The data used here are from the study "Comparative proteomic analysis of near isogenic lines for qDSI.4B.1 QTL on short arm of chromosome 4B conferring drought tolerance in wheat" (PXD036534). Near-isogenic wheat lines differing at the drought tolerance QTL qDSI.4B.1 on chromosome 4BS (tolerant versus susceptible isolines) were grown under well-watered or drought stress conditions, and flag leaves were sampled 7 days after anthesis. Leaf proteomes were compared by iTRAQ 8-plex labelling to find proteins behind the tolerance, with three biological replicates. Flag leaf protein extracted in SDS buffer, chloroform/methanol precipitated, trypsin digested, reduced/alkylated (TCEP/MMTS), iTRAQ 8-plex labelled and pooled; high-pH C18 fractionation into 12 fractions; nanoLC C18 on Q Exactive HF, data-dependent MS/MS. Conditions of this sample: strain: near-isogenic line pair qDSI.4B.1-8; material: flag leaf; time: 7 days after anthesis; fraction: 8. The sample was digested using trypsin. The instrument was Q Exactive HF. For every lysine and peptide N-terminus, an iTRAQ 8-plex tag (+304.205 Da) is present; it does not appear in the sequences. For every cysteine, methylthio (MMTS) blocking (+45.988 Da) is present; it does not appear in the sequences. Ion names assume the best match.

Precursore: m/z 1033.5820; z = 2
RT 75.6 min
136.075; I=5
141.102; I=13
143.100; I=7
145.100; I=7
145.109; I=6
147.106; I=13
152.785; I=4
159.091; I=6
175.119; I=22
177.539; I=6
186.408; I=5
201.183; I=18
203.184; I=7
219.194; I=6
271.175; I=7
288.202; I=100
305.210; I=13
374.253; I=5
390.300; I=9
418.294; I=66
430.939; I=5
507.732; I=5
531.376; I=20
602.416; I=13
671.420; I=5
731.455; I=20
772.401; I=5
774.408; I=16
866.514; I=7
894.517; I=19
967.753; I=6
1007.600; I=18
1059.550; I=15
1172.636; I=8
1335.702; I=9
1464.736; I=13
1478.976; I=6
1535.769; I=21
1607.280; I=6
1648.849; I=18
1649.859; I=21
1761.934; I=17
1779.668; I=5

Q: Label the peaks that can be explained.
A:
175.119	y1 +R
288.202	y2 +L
774.408	y8
1059.550	y10 +WV
1172.636	y11 +I
1335.702	y12 +Y
1464.736	y13 +E
1535.769	y14 +A
1648.849	y15 +I
418.294	b1 +I
531.376	b2 +I
602.416	b3 +A
731.455	b4 +E
894.517	b5 +Y
1007.600	b6 +I
271.175	y2-NH3
390.300	a1
136.075	immonium Y
159.091	immonium W
305.210	whole tag
1649.859	y15 13C

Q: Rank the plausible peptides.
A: IIAEYIWVGGSGIDLR (0.99)

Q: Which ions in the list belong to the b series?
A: b1, b2, b3, b4, b5 and b6.

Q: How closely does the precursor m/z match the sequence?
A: The calculated m/z comes out at 1033.5830, for an error of -1.0 ppm.

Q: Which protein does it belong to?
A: Glutamine synthetase (CFC21_019454, A0A9R1E6Q3), residues 74 to 89; the same sequence is also encoded elsewhere (other genes: 4).

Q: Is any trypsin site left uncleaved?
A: No missed sites.